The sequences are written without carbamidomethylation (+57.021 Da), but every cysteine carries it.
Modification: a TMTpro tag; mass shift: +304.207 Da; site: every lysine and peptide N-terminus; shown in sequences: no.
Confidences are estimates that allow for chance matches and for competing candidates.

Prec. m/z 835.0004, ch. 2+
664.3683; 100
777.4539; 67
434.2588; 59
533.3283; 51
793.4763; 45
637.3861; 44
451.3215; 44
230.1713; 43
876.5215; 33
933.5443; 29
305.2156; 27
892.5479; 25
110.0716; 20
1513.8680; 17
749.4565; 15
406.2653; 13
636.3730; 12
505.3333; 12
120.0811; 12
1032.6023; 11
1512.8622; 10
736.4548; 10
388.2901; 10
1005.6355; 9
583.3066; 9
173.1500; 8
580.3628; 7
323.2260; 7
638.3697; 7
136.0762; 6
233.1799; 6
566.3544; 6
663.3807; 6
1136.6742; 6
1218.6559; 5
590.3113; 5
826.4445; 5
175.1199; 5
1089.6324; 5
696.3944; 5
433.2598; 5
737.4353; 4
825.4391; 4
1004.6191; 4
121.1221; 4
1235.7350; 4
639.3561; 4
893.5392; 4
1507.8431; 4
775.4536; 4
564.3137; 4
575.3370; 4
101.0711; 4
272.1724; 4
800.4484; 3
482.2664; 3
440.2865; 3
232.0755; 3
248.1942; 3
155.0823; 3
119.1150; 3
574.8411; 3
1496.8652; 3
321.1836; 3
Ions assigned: 451.3215: y(1) +K, 580.3628: y(2) +E, 637.3861: y(3) +G, 736.4548: y(4) +V, 793.4763: y(5) +G, 892.5479: y(6) +V, 1005.6355: y(7) +I, 1136.6742: y(8) +M, 1235.7350: y(9) +V, 434.2588: b(1) +E, 533.3283: b(2) +V, 664.3683: b(3) +M, 777.4539: b(4) +I, 876.5215: b(5) +V, 933.5443: b(6) +G, 1032.6023: b(7) +V, 1089.6324: b(8) +G, 406.2653: a(1), 505.3333: a(2), 636.3730: a(3), 749.4565: a(4), 1004.6191: a(7), 305.2156: cleaved tag
Best match: EVMIVGVGEK - 99%
PTMs: only the fixed ones; Theoretical neutral mass: 1667.9777 Da; Share of listed intensity explained: 70%; Bond coverage: 9 of 9; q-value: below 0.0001; From protein: ATP synthase F(1) complex subunit gamma, mitochondrial (Atp5f1c, Q91VR2); Position in protein: 127-136; Species: Mus musculus; Measured neutral mass: 1667.986 Da; Order taken from the database: none

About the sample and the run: The origin of the sample is Mus musculus. Proteolysis was carried out with trypsin. Run on Orbitrap Fusion Lumos.